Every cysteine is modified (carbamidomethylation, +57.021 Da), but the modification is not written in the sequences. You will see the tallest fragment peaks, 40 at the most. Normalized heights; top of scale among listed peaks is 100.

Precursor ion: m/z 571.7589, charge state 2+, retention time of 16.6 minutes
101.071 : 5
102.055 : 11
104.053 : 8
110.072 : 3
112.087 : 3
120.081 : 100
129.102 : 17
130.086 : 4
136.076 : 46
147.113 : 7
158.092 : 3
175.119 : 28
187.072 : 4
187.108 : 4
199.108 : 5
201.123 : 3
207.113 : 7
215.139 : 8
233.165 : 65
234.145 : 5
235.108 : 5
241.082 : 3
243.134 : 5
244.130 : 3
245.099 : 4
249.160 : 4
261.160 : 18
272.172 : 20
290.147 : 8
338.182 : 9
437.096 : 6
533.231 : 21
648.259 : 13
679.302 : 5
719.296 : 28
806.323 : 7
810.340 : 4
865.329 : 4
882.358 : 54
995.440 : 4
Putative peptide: FLYADNEDR
Certainty: very high, 99%
Could also be: none close
Modifications: none
Chemical formula: C50H71N13O18
Calculated monoisotopic mass: 1141.5040 Da
Mass error: -0.7 ppm
Intensity explained: 75%
Bond coverage: 7 of 8
Organism: Homo sapiens
Neutral mass: 1141.503 Da
Order not fixed by the main ion series: N6-E7
Annotation: {"102.055": "E immonium", "112.087": "R-NH3 immonium", "120.081": "F immonium", "136.076": "Y immonium", "158.092": "y(1)-NH3", "175.119": "y(1)", "187.072": "int AD", "207.113": "int YA-CO", "233.165": "a(2)", "235.108": "int YA", "261.160": "b(2)", "290.147": "y(2)", "533.231": "y(4)", "648.259": "y(5)", "719.296": "y(6)", "865.329": "y(7)-NH3", "882.358": "y(7)", "995.440": "y(8)"}

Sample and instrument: The origin of the sample is Homo sapiens. MS/MS fragmentation: HCD.